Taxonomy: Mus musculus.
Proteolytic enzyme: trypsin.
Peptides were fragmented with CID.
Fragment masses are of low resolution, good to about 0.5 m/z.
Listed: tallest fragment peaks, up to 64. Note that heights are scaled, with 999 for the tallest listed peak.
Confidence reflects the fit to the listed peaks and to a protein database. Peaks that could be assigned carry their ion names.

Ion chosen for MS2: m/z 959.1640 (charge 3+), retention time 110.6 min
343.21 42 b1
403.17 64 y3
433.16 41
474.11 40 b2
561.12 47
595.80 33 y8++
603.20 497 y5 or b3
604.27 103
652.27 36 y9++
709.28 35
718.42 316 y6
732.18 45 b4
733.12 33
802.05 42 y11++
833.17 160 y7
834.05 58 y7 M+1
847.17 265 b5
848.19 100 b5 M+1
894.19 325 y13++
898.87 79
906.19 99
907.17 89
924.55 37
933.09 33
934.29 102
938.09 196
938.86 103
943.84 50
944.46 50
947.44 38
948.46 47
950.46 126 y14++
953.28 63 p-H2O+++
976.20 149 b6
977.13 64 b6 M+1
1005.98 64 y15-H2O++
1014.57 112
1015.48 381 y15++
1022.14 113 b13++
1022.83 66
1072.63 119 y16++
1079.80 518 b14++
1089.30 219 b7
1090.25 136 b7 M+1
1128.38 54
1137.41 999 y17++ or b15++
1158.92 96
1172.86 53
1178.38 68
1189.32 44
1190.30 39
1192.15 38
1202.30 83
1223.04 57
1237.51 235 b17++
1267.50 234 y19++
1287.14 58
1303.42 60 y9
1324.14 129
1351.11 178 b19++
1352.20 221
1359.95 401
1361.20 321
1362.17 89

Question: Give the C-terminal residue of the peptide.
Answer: R, arginine.

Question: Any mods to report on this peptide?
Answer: Yes. Modification entry: a TMT 6/10/11-plex tag on the N-terminus and a TMT 6/10/11-plex tag on K13.

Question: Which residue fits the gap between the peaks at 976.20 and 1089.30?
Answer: The residue mass of leucine or isoleucine (L/I) is 113.08, which matches the gap of 113.10.

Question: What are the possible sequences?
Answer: [TMT6plex]-LMEEDELPSWIIK[TMT6plex]DDAEVER
P(correct): 99%
Also possible: none

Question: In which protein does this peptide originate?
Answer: SWI/SNF-related matrix-associated actin-dependent regulator of chromatin subfamily A member 2 (Smarca2, Q6DIC0), residues 1279 to 1298 (other genes whose proteins hold it: 1).